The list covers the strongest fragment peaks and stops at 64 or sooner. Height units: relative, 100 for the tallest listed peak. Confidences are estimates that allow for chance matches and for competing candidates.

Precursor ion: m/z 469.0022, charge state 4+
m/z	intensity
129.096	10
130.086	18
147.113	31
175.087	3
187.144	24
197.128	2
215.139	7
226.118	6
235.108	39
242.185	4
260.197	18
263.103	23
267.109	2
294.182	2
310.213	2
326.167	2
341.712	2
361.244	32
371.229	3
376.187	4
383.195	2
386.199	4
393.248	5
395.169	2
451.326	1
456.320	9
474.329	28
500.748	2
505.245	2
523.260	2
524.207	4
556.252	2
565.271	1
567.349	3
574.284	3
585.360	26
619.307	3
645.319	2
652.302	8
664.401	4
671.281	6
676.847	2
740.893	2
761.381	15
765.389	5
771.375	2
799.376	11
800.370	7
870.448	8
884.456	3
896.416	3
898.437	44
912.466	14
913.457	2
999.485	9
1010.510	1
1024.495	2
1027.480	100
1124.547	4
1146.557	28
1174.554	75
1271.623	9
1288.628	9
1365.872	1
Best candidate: DFIKDAAHEFPQLTIK
Assignment confidence: confident
Runners-up: nothing close
Modifications: none
Elemental formula: C87H133N21O25
Precursor error: +0.8 ppm
Intensity explained: 80%
Bond coverage: 11 of 15
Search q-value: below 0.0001
Protein match: Mannose-1-phosphate guanyltransferase (SMACR_06963, A0A8S8ZJ48)
Location: 83-98
Species: Sordaria macrospora
Order not fixed by the main ion series: D1-F2, K4-D5, P11-Q12
Labelled peaks: 130.086 (y1-17); 147.113 (y1); 187.144 (int LT-28); 197.128 (int LT-18); 215.139 (int LT); 226.118 (int PQ); 235.108 (a2); 242.185 (y2-18); 260.197 (y2); 263.103 (b2); 267.109 (int HE); 341.712 (y6-17^2+); 361.244 (y3); 376.187 (b3); 395.169 (int DAAH); 456.320 (y4-18); 474.329 (y4); 505.245 (b9-18^2+); 585.360 (y5-17); 619.307 (b5); 676.847 (y12-17^2+); 740.893 (y13-17^2+); 761.381 (b7); 870.448 (a8); 898.437 (b8); 999.485 (a9); 1027.480 (b9); 1146.557 (a10); 1174.554 (b10)

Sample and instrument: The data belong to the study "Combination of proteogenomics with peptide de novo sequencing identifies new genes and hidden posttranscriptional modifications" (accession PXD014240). Organism of origin: Sordaria macrospora. Recorded for this sample: strain: R19027 (wild type); genotype: wild type; genome: PRJNA391581; material: mycelium; time: 7 days; medium: BMM liquid medium; method: trypsin digestion, pH 8. enzyme=trypsin.